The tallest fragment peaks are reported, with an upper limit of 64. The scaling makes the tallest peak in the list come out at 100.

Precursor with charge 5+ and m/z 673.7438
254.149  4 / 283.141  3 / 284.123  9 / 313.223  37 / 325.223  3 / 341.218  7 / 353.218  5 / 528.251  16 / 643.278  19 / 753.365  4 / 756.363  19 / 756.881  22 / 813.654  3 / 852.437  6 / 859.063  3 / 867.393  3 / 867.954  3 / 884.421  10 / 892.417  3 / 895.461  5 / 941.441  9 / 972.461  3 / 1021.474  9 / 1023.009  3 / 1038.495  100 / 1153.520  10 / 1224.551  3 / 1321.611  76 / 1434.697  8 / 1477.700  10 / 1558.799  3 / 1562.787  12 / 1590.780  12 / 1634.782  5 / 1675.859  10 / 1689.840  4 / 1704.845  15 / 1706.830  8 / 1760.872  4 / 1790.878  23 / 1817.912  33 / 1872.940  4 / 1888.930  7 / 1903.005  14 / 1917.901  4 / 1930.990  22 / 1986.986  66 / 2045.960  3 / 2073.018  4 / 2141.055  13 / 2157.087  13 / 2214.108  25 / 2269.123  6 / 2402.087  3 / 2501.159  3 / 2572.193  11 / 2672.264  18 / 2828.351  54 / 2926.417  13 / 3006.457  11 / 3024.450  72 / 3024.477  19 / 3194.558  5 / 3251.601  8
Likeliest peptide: LGGIPVGVVAVETQTVMQIIPADPGQLDSHER and a calcium ion in place of two protons (+37.947 Da), position not fixed by the fragments, probability 90%
Neutral mass: 3363.683 Da
Fragment annotation: 254.149 int(PVG) | 283.141 int(PGQ) | 284.123 int(PAD) | 313.223 a4 | 341.218 b4 | 353.218 int(PVGV) | 528.251 y4 | 643.278 y5 | 756.363 y6 | 867.393 y7-NH3 | 884.421 y7 | 941.441 y8 | 1021.474 y9-NH3 | 1038.495 y9 | 1153.520 y10 | 1224.551 y11 | 1321.611 y12 | 1434.697 y13 | 1558.799 b16 | 1689.840 b17 | 1817.912 b18 | 1888.930 y17-NH3 | 1903.005 a19 | 1930.990 b19 | 2672.264 y24 | 2828.351 y26 | 3006.457 y28-H2O | 3024.477 y28 | 3194.558 y30 | 3251.601 y31

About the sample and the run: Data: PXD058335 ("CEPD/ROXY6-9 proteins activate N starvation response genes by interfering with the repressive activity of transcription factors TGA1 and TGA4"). Organism(s): Arabidopsis thaliana. Recorded for this sample: strain: Col-0; material: root; treatment: biotin 150 µM, 1 h; extract: streptavidin pull-down of biotinylated proteins. Enzymatic digestion was performed using trypsin. Instrument used: Q Exactive HF. Processing: isotope clusters collapsed and converted to charge 1; other peaks left as measured.